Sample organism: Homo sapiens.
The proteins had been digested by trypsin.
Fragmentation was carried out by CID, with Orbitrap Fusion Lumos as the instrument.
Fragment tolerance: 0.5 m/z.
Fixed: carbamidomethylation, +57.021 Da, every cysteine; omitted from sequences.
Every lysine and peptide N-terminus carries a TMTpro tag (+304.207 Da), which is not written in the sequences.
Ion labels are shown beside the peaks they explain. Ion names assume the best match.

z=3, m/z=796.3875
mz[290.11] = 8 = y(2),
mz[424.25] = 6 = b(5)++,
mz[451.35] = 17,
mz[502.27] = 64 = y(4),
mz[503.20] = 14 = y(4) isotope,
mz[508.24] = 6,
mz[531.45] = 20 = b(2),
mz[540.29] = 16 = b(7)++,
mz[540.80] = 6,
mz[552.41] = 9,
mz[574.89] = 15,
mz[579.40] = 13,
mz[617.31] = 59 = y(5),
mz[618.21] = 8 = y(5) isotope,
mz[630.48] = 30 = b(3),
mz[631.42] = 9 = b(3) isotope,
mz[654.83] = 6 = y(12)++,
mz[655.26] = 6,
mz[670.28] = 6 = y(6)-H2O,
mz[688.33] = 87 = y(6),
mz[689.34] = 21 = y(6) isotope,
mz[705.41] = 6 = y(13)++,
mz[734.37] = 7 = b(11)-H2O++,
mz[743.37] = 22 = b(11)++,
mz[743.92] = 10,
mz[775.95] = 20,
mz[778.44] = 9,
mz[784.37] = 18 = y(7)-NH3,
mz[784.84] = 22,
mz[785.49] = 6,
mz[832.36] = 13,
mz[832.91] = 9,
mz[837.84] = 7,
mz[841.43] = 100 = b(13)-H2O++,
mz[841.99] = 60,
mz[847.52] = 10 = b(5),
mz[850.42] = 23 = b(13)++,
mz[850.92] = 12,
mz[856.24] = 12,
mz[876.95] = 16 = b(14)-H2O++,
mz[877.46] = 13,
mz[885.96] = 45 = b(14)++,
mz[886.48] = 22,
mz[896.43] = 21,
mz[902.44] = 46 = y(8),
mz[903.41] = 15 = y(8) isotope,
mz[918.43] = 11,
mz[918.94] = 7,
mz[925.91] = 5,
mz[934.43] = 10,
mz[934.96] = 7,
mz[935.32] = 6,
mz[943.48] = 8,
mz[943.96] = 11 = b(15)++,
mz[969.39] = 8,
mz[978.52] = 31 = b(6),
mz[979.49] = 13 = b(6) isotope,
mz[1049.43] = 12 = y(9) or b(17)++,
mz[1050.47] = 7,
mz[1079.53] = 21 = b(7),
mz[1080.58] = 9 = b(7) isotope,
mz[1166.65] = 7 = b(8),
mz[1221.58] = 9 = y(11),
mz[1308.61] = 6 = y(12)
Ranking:
1. LIVCGMTSN(+0.98)GFTIADPDDR [about even]